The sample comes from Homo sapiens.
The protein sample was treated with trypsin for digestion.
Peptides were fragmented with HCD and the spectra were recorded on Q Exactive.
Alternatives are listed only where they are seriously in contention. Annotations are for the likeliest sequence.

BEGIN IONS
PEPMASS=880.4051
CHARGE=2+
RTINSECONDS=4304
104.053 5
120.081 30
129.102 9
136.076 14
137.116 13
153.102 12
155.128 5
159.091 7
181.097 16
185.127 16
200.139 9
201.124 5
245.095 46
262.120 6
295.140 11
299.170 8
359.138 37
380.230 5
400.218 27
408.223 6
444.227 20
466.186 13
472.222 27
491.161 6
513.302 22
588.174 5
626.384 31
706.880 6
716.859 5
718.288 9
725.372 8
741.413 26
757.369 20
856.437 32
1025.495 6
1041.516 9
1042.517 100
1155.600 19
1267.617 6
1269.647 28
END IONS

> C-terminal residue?
R (arginine).

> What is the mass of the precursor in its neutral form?
Taking the proton mass 1.00728 off the m/z and then multiplying by 2 gives 1758.796 Da.

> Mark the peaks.
y(1) +R(+10) 185.127, y(2) +N 299.170, y(3) +T 400.218, y(4) +I 513.302, y(5) +I 626.384, y(6) +D 741.413, y(7) +D 856.437, y(8) +W 1042.517, y(9) +I 1155.600, y(10) +N 1269.647, y(12)²⁺ +PM(ox) 757.369, b(4) 491.161, b(6) +NI 718.288, y(8)-NH3 1025.495, y(12)-CH4SO²⁺ 725.372, b(5)-NH3 588.174, int. PM(ox) 245.095, int. PM(ox)N 359.138, int. PM(ox)NI 472.222, M immonium 104.053, W immonium 159.091

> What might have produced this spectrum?
1. MDPM(ox)NIWDDIITNR(+10) (95%)

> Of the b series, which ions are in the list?
b4 and b6.